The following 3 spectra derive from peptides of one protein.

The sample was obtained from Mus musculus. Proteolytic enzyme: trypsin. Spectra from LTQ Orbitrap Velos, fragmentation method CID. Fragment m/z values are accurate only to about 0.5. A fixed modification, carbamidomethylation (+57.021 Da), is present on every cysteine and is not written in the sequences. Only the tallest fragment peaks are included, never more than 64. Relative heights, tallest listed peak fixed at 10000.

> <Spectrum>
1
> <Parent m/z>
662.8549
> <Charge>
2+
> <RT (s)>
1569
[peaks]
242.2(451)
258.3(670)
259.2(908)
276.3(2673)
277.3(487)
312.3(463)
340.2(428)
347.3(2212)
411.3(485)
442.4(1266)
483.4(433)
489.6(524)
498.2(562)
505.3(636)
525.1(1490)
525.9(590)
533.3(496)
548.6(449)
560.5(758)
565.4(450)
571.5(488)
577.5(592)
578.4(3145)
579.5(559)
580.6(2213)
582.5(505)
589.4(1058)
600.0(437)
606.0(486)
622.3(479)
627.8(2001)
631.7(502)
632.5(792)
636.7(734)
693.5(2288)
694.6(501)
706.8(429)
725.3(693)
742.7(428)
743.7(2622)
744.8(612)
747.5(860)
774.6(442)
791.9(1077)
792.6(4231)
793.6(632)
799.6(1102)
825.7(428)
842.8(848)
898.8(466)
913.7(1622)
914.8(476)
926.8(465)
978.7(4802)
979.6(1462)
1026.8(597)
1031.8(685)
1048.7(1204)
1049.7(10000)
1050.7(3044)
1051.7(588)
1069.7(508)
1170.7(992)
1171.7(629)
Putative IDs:
- FQAWVDK(+8)WTK(+8)	99%
Assigned peaks:
- y8, 1049.7
- y7, 978.7
- y6, 792.6
- y4, 578.4
- y8 13C, 1050.7
- b2, 276.3
- y5, 693.5
- y9-H2O²⁺, 580.6
- b3, 347.3
- y7 13C, 979.6
- y3, 442.4
- y9²⁺, 589.4
- b9, 1170.7
- b2-NH3, 259.2
- b6, 747.5
- b5, 632.5
- y4-H2O, 560.5
- y8-H2O, 1031.8
- b2-H2O, 258.3
- a4, 505.3
- y6 13C, 793.6
- b9 13C, 1171.7
- y4 13C, 579.5
- b8, 1069.7
- y5 13C, 694.6
- b4, 533.3
- y6-H2O, 774.6

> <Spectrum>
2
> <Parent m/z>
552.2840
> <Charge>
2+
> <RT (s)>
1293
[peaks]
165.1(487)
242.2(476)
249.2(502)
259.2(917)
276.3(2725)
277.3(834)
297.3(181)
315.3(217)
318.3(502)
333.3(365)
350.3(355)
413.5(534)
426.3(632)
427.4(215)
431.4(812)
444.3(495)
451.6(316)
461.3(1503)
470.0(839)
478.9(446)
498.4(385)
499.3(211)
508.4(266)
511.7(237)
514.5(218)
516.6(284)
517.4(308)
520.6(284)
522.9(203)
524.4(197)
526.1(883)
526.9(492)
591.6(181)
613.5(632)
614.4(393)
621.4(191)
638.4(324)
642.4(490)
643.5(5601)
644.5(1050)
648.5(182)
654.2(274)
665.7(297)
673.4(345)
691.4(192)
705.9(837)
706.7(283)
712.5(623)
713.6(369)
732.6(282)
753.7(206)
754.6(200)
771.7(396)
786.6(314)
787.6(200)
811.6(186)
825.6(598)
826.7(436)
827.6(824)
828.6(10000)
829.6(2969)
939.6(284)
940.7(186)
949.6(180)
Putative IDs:
- FQGQPDIYK(+8)	99%
Assigned peaks:
- y7, 828.6
- y5, 643.5
- y7 13C, 829.6
- b2, 276.3
- b4, 461.3
- y5 13C, 644.5
- b2-NH3, 259.2
- y8-H2O²⁺, 470.0
- y3, 431.4
- y2, 318.3
- b4-NH3, 444.3
- y8²⁺, 478.9
- y6, 771.7
- b3, 333.3
- b6, 673.4
- b7, 786.6
- y8-NH3, 939.6
- b3-H2O, 315.3
- b7 13C, 787.6
- y8-NH3 13C, 940.7
- b8, 949.6

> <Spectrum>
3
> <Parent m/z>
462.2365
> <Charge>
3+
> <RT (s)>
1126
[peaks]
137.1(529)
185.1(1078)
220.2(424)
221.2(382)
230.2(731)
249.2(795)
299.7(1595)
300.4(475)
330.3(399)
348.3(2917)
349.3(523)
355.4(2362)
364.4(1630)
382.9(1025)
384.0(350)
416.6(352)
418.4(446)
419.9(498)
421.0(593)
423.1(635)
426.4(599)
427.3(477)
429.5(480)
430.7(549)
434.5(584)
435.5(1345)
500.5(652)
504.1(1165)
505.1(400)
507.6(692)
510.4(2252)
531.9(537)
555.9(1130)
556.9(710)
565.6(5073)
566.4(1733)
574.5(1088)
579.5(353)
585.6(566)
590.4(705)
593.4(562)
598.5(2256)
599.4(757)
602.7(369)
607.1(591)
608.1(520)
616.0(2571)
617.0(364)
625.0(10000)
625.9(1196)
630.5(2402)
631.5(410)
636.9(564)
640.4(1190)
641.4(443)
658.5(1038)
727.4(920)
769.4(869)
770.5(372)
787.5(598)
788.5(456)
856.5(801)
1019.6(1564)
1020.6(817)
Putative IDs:
- K(+8)TQYEEHIYR(+10)	99%
Assigned peaks:
- y9²⁺, 625.0
- y8-H2O²⁺, 565.6
- y2, 348.3
- y9-H2O²⁺, 616.0
- y5-H2O²⁺, 355.4
- y4, 598.5
- y7²⁺ or b8-H2O²⁺, 510.4
- y5²⁺, 364.4
- y4²⁺, 299.7
- y7, 1019.6
- b5-H2O, 640.4
- y8²⁺, 574.5
- y1, 185.1
- b5, 658.5
- y5, 727.4
- b6-H2O, 769.4
- y7 13C, 1020.6
- y6, 856.5
- y4 13C, 599.4
- b6, 787.5

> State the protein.
Paired amphipathic helix protein Sin3a (Sin3a, Q60520).

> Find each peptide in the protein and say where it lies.
FQGQPDIYK (318-326), KTQYEEHIYR (603-612), FQAWVDKWTK (1211-1220).

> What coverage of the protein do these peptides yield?
They cover 2% of the protein, 29 of its 1274 residues.